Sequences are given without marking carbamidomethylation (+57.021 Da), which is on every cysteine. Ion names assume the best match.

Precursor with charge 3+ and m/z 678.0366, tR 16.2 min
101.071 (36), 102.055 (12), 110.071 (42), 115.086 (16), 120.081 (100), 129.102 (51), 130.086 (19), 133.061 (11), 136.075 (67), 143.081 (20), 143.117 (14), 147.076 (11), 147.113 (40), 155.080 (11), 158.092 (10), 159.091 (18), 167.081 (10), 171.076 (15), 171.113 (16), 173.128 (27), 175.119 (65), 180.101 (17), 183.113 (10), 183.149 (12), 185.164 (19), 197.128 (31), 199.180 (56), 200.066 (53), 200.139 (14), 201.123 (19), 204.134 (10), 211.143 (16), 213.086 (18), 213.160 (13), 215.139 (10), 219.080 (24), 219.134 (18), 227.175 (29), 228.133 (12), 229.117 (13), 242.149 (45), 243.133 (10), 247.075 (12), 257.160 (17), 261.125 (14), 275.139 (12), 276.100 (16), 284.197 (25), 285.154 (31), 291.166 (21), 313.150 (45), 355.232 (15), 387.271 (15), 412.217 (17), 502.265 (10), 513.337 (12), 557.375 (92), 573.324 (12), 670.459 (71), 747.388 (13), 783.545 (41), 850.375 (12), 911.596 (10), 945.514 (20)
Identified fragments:
* 175.119 = y1
* 387.271 = y3
* 557.375 = y5
* 670.459 = y6
* 783.545 = y7
* 911.596 = y8
* 945.514 = y16^2
* 143.081 = b2
* 242.149 = b3
* 355.232 = b4
* 502.265 = b5
* 158.092 = y1-NH3
* 257.160 = y2-NH3
* 115.086 = a2
* 284.197 = int AVL
* 101.071 = Imm-Q
* 102.055 = Imm-E
First choice: AAVLM(+15.99)ESQM(+15.99)QQLIGILVR [very strong, 99%]
Mods: oxidation on M5 and oxidation on M9 | Chemical formula: C87H154N24O27S2 | Intensity explained: 33% | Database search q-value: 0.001 | Taxon: Escherichia coli | Order taken from the database: E6-Q10, G14-I15, L16-V17

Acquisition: Organism(s): Escherichia coli. The study designs N-termini-bridged heterodimers of eukaryotic cytochrome P450 and its reductase (CPR) to improve P450 biosynthetic performance in Escherichia coli. Here, a gel band of the SpySystem-linked CYP73A5-ATR2 heterodimer expressed in E. coli was digested and analysed by LC-MS/MS to confirm its identity. Cleaved with trypsin. Analysis was carried out on Q Exactive.